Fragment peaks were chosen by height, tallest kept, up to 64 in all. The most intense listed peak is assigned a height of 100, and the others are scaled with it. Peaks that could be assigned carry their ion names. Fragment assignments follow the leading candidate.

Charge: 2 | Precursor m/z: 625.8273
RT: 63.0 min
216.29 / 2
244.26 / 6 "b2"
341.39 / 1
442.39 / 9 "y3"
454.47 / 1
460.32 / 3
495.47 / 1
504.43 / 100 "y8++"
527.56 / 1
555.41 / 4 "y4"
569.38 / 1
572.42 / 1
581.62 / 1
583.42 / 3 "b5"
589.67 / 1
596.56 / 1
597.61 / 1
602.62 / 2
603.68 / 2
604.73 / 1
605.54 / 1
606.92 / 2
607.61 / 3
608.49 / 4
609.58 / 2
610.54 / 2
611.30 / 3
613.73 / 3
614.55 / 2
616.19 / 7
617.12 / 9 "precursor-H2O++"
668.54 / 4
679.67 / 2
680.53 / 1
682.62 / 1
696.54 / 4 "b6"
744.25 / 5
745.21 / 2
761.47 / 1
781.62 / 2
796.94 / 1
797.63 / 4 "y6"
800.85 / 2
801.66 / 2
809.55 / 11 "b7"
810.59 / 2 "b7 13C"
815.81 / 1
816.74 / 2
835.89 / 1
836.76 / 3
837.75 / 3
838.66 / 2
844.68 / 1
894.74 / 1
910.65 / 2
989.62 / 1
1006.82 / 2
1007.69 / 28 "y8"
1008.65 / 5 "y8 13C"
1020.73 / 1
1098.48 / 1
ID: GWPLELLC[+57.0215]EK[+6.0201] 85% or GWPLELIC[+57.0215]EK[+6.0201] 15%
The sequence fits with Ile and with Leu.
Mods: carbamidomethylation on C8 and a heavy SILAC label on K10 | Calculated monoisotopic mass: 1249.6472 Da | Observed mass: 1249.640 Da

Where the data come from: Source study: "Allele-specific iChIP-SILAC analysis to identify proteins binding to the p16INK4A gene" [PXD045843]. Taxonomy: Homo sapiens. Conditions of this sample: strain: HCT116; material: cells; treatment: anti-FLAG immunoprecipitation (iChIP of p16INK4A locus). Enzymatic digestion was performed using trypsin. MS instrument: LTQ Orbitrap Velos | fragmentation: CID. MS2 resolution: low (0.5 m/z tolerance).